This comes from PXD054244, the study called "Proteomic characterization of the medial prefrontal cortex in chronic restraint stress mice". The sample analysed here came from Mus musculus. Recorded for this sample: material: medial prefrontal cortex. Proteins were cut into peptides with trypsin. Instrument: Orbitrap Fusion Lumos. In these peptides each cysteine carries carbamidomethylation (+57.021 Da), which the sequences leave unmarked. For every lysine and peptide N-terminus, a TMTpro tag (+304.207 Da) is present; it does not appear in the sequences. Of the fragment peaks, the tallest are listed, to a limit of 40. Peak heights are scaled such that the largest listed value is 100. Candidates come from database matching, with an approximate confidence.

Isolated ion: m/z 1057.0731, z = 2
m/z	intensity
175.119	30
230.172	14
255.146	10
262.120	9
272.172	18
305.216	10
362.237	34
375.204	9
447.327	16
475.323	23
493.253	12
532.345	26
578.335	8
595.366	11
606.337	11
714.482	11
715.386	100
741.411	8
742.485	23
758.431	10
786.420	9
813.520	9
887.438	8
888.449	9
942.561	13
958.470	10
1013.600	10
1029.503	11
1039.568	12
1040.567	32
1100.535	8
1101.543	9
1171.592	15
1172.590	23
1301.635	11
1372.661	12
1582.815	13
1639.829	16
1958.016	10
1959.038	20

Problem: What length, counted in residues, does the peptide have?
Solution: Residues: 22.

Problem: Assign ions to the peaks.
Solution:
715.39  y9
362.24  b1
175.12  y1
532.35  b3
742.49  b5
475.32  b2
447.33  a2
1171.59  y15
942.56  b7
714.48  a5
1029.50  y13
958.47  y12
305.22  tag ion
1013.60  b8
813.52  b6
888.45  y11 iso1
1101.54  y14 iso1
887.44  y11
1100.54  y14

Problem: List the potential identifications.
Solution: GLGPLAEAAAAGDGAAAAGAAR - 99%

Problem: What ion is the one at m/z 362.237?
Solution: That peak, m/z 362.237, is b1: the first residue (G), charge 1+.